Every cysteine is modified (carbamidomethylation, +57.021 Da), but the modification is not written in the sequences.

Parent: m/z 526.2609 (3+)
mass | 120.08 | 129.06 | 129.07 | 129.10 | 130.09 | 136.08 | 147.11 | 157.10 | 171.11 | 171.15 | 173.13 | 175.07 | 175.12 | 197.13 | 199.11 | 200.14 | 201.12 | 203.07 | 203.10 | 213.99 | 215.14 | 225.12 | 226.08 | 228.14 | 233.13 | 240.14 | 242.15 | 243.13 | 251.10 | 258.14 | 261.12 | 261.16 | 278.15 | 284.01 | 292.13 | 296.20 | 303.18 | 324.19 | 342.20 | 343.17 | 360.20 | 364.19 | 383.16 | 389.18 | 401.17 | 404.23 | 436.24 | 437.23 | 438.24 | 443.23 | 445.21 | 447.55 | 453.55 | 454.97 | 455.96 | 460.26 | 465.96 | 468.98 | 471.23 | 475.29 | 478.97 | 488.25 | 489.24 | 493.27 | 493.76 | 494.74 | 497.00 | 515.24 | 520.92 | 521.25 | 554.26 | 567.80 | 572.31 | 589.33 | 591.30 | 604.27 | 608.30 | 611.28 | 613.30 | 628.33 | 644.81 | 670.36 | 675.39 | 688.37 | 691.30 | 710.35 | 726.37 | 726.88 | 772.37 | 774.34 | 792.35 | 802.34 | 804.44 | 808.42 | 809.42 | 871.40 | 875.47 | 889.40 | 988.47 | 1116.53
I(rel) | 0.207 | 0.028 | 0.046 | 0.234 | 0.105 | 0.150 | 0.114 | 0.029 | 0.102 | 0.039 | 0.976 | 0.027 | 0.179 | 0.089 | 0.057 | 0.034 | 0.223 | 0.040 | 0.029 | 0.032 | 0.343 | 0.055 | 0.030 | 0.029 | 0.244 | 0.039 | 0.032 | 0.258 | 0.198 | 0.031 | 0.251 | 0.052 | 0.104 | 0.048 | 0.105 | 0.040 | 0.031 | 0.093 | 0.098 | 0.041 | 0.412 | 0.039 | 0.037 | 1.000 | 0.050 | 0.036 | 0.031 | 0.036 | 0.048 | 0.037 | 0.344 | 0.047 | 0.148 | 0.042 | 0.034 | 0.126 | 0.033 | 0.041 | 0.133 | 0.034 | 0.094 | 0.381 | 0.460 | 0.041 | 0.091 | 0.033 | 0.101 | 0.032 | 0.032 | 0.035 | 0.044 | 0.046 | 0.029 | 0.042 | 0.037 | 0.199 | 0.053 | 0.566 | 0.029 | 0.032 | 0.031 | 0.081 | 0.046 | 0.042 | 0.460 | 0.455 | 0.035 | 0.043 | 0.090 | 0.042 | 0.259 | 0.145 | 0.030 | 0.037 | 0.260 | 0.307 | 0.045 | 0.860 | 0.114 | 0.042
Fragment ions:
- internal-GA, 129.07
- Y immonium, 136.08
- internal-PT-CO, 171.11
- a2, 173.13
- internal-SD-CO, 175.07
- y1, 175.12
- internal-VP, 197.13
- internal-PT, 199.11
- internal-QV-CO, 200.14
- b2, 201.12
- internal-SD, 203.07
- internal-QV, 228.14
- internal-PY-CO, 233.13
- internal-PY, 261.12
- internal-YQ, 292.13
- y3, 303.18
- y4-NH3, 343.17
- y4, 360.20
- internal-PYQ, 389.18
- internal-PTSD, 401.17
- b4-H2O, 443.23
- y9++, 445.21
- y5-H2O, 471.23
- internal-PYQV, 488.25
- y5, 489.24
- y10++, 494.74
- y6, 604.27
- b6-H2O, 670.36
- b6, 688.37
- y7, 691.30
- y8-H2O, 774.34
- y8, 792.35
- y9-H2O, 871.40
- y9, 889.40
- y10, 988.47
- y11, 1116.53
Shortlist:
#1 SLPYQVPTSDEGGAR, 99%
Modifications: none | Precursor mass error: +5.0 ppm | Bond coverage: 11 of 14 | Source protein: Calcium-binding and coiled-coil domain-containing protein 2 (CALCOCO2, Q13137) | Precursor neutral mass: 1575.761 Da | Residues whose order the peaks leave open: S1-L2, P3-Y4, G13-A14

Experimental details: The origin of the sample is Homo sapiens. Dissociation method: HCD.